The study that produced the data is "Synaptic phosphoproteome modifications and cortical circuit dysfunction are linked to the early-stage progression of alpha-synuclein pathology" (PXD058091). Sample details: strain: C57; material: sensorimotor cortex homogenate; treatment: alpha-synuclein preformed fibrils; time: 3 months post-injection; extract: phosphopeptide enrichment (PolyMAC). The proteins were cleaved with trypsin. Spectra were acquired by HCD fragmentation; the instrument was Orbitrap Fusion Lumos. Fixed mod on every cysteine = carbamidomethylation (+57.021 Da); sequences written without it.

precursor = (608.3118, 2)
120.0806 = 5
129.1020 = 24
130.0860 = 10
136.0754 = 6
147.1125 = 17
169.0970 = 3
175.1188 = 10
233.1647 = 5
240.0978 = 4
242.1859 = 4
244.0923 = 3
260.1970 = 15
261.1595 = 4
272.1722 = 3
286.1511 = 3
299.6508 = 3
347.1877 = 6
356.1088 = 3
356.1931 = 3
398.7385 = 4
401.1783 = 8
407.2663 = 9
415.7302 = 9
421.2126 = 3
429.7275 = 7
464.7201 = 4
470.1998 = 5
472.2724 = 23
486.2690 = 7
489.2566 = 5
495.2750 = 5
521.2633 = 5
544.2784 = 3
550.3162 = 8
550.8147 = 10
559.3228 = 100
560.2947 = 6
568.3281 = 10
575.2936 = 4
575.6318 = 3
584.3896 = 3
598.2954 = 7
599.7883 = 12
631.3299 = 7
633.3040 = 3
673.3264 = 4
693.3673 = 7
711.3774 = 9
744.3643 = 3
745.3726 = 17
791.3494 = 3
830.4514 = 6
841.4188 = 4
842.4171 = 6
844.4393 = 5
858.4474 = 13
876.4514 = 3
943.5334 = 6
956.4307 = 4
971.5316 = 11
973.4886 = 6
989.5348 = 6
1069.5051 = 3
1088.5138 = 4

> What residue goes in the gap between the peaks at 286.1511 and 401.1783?
Gap: 115.0272 | Match: aspartate (D) | Residue mass: 115.0269

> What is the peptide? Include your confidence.
1. REDS(ph)KLFLK, probability 99%

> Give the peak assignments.
147.1125 → y1
260.1970 → y2
407.2663 → y3
286.1511 → b2
401.1783 → b3
956.4307 → b7
1069.5051 → b8
129.1020 → y1-18
130.0860 → y1-17
242.1859 → y2-18
470.1998 → b4-98
598.2954 → b5-98
299.6508 → b5-98^2
711.3774 → b6-98
791.3494 → b6-18
356.1931 → b6-98^2
858.4474 → b7-98
429.7275 → b7-98^2
971.5316 → b8-98
486.2690 → b8-98^2
559.3228 → precursor-98^2
233.1647 → internal-LF-28
261.1595 → internal-LF
120.0806 → Imm-F

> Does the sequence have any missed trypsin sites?
It contains 2, located after R1 and K5.